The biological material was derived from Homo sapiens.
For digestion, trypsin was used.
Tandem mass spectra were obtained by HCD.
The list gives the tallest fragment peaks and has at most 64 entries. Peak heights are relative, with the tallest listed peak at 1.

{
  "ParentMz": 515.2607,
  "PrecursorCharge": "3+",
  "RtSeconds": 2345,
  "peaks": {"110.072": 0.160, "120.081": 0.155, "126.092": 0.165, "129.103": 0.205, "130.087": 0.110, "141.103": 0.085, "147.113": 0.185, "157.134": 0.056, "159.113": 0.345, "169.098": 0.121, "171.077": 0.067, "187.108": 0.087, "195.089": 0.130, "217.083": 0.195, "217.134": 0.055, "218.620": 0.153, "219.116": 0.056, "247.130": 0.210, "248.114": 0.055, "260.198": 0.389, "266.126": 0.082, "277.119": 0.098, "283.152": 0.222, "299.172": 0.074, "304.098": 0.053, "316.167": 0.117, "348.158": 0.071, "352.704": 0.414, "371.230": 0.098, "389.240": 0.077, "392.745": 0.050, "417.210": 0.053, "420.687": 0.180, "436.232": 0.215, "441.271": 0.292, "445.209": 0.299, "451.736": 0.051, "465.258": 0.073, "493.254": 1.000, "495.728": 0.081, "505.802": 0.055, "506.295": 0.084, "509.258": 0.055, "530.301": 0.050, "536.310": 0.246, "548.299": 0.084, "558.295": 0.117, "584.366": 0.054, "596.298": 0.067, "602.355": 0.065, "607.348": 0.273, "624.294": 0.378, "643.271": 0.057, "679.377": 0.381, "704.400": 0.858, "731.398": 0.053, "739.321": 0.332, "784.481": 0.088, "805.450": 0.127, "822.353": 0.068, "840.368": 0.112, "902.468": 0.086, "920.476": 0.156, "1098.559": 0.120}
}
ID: HGAK[Acetyl]GMDTPAFELK
Reliability: 0.85
Competing matches: [Acetyl]-HGAKGMDTPAFELK (confidence 0.15)
The fragments leave the site open.
Mods: acetylation on K4
Elemental formula: C68H106N18O21S
Protein's organism: Homo sapiens
Measured neutral mass: 1542.760 Da
Order taken from the database: H1-G2
Identified fragments (best match): 493.254 b5; 704.400 y6; 352.704 y6++; 260.198 y2; 624.294 b6; 739.321 b7; 445.209 internal-PAFE; 607.348 y5; 536.310 y4; 436.232 b4; 247.130 b5++; 129.103 y1-H2O; 217.083 internal-DT; 147.113 y1; 420.687 b8++; 126.092 imm(K(ac)-NH3); 110.072 imm(H); 920.476 y8; 120.081 imm(F); 218.620 b4++; 195.089 b2; 805.450 y7; 169.098 internal-PA; 558.295 internal-PAFEL; 316.167 internal-PAF; 840.368 b8; 130.087 y1-NH3; 277.119 internal-FE; 371.230 y3-H2O; 902.468 y8-H2O; 141.103 internal-PA-CO; 266.126 b3; 495.728 b10-H2O++; 389.240 y3; 299.172 internal-GAK[Acetyl]; 465.258 a5; 348.158 internal-AFE; 822.353 b8-H2O; 596.298 a6; 219.116 internal-AF; 248.114 b3-H2O; 509.258 p-H2O+++; 304.098 internal-GMD; 451.736 y8-H2O++